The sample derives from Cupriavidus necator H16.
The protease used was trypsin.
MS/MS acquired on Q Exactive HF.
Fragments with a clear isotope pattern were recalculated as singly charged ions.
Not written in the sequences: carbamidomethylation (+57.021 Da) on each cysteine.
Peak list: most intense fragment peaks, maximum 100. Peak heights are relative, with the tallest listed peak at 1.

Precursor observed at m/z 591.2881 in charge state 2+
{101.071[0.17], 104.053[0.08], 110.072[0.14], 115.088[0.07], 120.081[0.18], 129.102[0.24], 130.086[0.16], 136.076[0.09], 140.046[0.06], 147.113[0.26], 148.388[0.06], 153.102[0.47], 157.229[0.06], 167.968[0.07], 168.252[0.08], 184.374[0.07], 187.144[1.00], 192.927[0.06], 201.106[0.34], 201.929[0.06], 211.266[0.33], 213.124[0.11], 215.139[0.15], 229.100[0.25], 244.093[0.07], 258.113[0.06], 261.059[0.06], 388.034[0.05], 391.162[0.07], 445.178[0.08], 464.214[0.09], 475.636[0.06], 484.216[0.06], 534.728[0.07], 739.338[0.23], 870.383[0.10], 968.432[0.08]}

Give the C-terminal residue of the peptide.
Lysine (K).

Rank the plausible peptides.
1. TLPMFQDAMK: confident, 99%

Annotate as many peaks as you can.
imm Q at 101.071, imm M at 104.053, imm F at 120.081, y1-H2O at 129.102, y1-NH3 at 130.086, y1 at 147.113, a2 at 187.144, internal-PM-CO at 201.106, b2 at 215.139, internal-PM at 229.100, internal-QD at 244.093, internal-FQD at 391.162, y4 at 464.214, y8++ at 484.216, y6 at 739.338, y7 at 870.383

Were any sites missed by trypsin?
Zero.

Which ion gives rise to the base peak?
The signal at m/z 187.144 is annotated a2: the first 2 residues (TL), charge 1+, minus CO.

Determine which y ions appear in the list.
y1, y4, y6, y7 and y8.